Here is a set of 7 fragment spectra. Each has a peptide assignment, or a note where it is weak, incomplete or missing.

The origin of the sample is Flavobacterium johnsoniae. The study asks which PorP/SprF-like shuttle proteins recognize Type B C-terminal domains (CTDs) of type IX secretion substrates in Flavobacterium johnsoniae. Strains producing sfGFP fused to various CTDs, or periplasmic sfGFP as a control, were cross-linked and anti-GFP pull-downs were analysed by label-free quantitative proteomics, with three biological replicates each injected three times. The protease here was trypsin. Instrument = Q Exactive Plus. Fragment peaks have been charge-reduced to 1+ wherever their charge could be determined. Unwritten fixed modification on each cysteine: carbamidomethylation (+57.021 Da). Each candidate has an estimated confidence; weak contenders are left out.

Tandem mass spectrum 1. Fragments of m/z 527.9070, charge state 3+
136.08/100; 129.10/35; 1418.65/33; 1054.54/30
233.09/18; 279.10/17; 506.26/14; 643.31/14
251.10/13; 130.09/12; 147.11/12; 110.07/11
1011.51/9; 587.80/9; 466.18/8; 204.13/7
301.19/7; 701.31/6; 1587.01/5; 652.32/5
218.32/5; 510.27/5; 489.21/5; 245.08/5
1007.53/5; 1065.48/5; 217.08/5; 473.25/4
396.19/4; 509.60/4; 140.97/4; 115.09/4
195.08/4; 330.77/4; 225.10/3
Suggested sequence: YDEYSDKENYKK
Posterior probability: 0.90
Labelled peaks:
mz,ion
129.10,y1-H2O+
130.09,y1-NH3+
136.08,imm(Y)
147.11,y1+
217.08,int DE-CO
245.08,int DE
251.10,a2+
279.10,b2+
506.26,y8++
587.80,y9++
643.31,y10-H2O++
652.32,y10++
701.31,y11-NH3++
1011.51,y8+
1418.65,y11+

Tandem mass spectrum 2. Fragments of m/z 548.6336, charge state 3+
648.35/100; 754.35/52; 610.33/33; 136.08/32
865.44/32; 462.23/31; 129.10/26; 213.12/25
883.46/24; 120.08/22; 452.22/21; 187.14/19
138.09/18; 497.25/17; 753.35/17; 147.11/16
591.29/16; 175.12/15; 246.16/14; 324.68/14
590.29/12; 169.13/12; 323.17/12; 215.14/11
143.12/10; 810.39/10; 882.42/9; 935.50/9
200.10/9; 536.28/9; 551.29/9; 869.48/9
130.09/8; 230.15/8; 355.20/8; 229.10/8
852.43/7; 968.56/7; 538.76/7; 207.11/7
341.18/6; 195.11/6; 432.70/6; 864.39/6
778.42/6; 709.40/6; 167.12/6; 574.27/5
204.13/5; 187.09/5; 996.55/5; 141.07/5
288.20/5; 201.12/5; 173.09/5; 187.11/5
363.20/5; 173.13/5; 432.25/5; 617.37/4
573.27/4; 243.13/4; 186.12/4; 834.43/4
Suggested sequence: DLRIPNMRGIMTAR
Posterior probability: 0.90
Labelled peaks:
mz,ion
175.12,y1+
201.12,a2+
246.16,y2+
324.68,y6++
355.20,b6++
648.35,y6+
709.40,b6+
935.50,y8+
996.55,b8+

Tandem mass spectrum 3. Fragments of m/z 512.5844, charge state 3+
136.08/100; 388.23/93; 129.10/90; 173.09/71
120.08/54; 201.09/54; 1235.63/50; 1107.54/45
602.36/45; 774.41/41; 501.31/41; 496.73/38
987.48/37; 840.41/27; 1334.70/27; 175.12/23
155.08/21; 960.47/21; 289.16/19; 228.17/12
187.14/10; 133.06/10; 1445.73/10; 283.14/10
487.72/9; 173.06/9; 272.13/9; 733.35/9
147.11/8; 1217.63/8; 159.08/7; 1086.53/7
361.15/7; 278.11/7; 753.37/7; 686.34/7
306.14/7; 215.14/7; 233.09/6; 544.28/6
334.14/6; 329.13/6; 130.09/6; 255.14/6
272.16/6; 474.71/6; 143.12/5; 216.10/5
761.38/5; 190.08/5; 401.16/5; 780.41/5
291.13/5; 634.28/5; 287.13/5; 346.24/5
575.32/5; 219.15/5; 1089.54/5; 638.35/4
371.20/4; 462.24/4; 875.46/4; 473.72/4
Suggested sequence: YNTAVFSDEYAKK
Posterior probability: 0.99
Labelled peaks:
mz,ion
120.08,imm(F)
129.10,y1-H2O+
130.09,y1-NH3+
136.08,imm(Y)
147.11,y1+
278.11,b2+
287.13,int NTA
346.24,y3+
361.15,b3-H2O+
638.35,y5+
753.37,y6+
840.41,y7+
987.48,y8+

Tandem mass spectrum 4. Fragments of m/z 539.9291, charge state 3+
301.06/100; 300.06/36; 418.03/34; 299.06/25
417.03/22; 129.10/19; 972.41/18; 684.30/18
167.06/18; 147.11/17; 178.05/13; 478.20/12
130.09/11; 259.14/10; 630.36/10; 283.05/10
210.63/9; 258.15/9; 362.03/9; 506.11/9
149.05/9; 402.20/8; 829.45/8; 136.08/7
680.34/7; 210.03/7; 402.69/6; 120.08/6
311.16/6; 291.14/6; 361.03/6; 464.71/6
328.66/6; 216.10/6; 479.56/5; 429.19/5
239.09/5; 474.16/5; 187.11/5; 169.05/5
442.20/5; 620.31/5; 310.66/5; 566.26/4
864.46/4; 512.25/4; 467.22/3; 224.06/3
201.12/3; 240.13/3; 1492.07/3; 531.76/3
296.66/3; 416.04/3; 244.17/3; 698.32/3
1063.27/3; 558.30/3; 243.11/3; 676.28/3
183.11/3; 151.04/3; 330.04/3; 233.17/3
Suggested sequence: not identified

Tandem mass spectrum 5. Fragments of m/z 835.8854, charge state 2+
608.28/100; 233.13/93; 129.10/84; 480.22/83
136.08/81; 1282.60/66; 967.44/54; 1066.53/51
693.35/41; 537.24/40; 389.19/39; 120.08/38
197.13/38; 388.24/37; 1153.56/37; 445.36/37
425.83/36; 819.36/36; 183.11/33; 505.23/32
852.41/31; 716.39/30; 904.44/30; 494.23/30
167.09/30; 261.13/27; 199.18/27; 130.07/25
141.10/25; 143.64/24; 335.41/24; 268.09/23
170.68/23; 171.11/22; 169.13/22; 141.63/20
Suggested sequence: M(ox)LQESVDSLFDNTR
Posterior probability: 0.90
Labelled peaks:
mz,ion
120.08,imm(F)
197.13,b2-CH4SO+
233.13,a2+
261.13,b2+
389.19,b3+
505.23,y4+
819.36,b7+
852.41,y7+
967.44,y8+
1066.53,y9+
1153.56,y10+
1282.60,y11+

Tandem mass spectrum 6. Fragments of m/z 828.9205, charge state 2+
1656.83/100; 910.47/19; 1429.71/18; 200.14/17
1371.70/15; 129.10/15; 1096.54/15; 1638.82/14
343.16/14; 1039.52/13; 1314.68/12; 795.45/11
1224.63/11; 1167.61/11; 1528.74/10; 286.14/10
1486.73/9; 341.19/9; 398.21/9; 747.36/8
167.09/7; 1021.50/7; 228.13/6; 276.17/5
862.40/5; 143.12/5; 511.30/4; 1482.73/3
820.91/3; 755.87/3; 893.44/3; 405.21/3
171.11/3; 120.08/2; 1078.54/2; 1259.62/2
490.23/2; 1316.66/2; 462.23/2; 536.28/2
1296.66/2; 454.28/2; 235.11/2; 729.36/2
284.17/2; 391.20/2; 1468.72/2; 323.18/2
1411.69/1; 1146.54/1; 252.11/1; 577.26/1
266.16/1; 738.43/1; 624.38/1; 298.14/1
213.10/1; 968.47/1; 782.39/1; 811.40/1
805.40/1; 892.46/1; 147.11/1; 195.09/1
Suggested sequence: GIGDETQEVILPNGSK
Posterior probability: 0.90
Labelled peaks:
mz,ion
129.10,y1-H2O+
143.12,a2+
147.11,y1+
171.11,b2+
200.14,a3+
228.13,b3+
286.14,int IGD
343.16,b4+
405.21,y4+
1296.66,y12-H2O+
1314.68,y12+
1411.69,y13-H2O+
1429.71,y13+
1468.72,y14-H2O+
1486.73,y14+

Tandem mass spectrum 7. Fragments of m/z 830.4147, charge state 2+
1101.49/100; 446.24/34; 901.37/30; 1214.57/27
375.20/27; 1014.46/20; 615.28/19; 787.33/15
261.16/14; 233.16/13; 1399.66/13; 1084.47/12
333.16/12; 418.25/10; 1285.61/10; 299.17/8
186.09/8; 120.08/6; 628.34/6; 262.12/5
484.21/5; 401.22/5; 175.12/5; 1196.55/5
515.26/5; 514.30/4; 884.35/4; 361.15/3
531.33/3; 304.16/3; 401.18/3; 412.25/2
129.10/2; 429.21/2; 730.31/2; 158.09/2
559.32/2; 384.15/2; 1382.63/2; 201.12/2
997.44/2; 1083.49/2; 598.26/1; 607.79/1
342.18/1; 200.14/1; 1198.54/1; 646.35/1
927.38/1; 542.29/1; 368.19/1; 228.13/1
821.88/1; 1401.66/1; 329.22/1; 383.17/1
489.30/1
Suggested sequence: KIM(ox)GSIPM(ox)PSNPAER
Posterior probability: 0.50
Not ruled out: KIM(ox)GISPM(ox)PSNPAER (confidence 0.35)
Labelled peaks (best match):
mz,ion
158.09,y1-NH3+
175.12,y1+
304.16,y2+
375.20,y3+
418.25,a4+
429.21,b4-NH3+
446.24,b4+
515.26,b5-H2O+
607.79,y11++
628.34,b6-H2O+
646.35,b6+
821.88,precursor-NH3++
997.44,y9-NH3+
1014.46,y9+
1196.55,y11-H2O+
1214.57,y11+
1285.61,b12+